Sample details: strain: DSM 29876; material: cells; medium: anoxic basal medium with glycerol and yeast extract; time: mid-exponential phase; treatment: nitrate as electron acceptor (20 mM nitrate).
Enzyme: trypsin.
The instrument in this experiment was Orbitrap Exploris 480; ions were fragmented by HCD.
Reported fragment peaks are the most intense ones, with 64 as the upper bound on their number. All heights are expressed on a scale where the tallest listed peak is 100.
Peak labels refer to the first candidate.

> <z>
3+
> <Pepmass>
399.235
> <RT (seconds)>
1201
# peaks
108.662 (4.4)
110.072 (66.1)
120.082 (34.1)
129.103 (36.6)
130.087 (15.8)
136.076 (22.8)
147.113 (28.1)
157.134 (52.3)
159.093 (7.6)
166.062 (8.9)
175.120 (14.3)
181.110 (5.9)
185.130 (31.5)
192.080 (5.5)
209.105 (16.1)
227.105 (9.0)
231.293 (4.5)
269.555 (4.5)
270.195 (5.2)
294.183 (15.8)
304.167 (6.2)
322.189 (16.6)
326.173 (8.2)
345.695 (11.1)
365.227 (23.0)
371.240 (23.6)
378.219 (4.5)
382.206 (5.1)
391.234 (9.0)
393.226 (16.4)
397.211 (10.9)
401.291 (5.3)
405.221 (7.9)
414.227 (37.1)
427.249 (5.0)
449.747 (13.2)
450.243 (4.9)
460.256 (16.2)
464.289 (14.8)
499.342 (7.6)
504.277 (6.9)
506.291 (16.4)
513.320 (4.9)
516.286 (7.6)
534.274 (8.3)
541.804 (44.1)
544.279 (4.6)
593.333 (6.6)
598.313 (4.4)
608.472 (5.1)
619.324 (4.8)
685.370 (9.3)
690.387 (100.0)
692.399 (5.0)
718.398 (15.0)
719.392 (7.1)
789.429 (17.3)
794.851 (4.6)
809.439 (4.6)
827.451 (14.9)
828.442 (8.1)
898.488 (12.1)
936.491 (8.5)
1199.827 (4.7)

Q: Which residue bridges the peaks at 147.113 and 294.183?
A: The gap is 147.070, which matches phenylalanine (F), residue mass 147.068.

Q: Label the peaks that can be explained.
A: 147.113 -> y1, 294.183 -> y2, 365.227 -> y3, 464.289 -> y4, 593.333 -> y5, 690.387 -> y6, 345.695 -> y6++, 827.451 -> y7, 414.227 -> y7++, 898.488 -> y8, 449.747 -> y8++, 506.291 -> y9++, 541.804 -> y10++, 185.130 -> b2, 129.103 -> y1-H2O, 130.087 -> y1-NH3, 809.439 -> y7-H2O, 405.221 -> y7-H2O++, 516.286 -> b10-H2O++, 157.134 -> a2, 393.226 -> precursor-H2O+++, 181.110 -> int. AH-CO, 209.105 -> int. AH, 227.105 -> int. PE, 322.189 -> int. LAH, 326.173 -> int. PEV, 397.211 -> int. PEVA, 544.279 -> int. PEVAF, 110.072 -> H immonium, 120.082 -> F immonium

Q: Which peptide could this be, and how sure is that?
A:
- IALAHPEVAFK	near certain, 99%

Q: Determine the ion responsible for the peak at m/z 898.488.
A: That peak, m/z 898.488, is y8: the last 8 residues (AHPEVAFK), charge 1+.

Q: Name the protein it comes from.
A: DNA mismatch repair protein MutL (mutL, A0A8S0Y3C2), residues 179 to 189.